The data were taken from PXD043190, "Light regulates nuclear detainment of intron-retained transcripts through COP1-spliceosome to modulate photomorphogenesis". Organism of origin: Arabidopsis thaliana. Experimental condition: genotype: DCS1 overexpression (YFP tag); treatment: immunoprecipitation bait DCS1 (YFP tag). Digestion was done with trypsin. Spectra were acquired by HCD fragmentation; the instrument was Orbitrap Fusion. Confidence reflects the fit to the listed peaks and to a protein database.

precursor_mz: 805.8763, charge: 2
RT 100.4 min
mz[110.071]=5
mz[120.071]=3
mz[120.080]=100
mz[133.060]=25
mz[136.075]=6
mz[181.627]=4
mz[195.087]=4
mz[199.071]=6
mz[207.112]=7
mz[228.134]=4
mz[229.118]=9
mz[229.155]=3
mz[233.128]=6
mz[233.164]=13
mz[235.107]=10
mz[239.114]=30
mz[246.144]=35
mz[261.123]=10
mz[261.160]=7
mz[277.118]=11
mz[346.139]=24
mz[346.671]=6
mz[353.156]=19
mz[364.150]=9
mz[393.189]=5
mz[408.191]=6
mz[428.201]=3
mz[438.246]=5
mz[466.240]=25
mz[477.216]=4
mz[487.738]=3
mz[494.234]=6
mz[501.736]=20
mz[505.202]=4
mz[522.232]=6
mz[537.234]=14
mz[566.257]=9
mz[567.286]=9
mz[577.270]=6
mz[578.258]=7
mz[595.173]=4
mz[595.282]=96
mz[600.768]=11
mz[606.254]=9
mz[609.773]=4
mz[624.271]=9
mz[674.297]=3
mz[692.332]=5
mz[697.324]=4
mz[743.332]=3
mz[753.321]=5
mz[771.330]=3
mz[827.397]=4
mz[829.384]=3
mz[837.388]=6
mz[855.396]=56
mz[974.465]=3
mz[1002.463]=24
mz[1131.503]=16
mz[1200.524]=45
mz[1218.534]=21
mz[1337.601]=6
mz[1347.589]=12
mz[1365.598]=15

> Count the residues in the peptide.
13 residues in total.

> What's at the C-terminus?
It is asparagine (N).

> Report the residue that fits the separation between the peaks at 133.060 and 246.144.
A gap of 113.084 fits leucine or isoleucine (L/I), residue mass 113.084.

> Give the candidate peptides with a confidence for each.
THNLEPYFESFIN
P(correct): 99%
Other contenders: -

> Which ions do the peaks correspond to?
110.071  imm(H)
120.080  imm(F)
133.060  y1
136.075  imm(Y)
207.112  internal-SF-CO
228.134  y2-H2O
229.118  y2-NH3
233.128  internal-PY-CO
233.164  internal-FI-CO
235.107  internal-SF
239.114  b2
246.144  y2
261.123  internal-PY
261.160  internal-FI
277.118  internal-FE
346.139  internal-FES-H2O
346.671  b6++
353.156  b3
364.150  internal-FES
408.191  internal-PYF
428.201  b7++
438.246  a4
466.240  b4
494.234  internal-HNLE
501.736  b8++
537.234  internal-EPYF
566.257  b9++
567.286  a5
577.270  b5-H2O
578.258  b5-NH3
595.282  b5
600.768  b10-H2O++
609.773  b10++
674.297  b11-H2O++
692.332  b6
771.330  internal-PYFESF
827.397  a7
837.388  b7-H2O
855.396  b7
974.465  a8
1002.463  b8
1131.503  b9
1200.524  b10-H2O
1218.534  b10
1347.589  b11-H2O
1365.598  b11

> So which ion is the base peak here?
Peak m/z 120.080 -> imm(F): the immonium ion of phenylalanine.

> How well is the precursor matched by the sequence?
The expected m/z is 805.8779, making the error -2.0 ppm.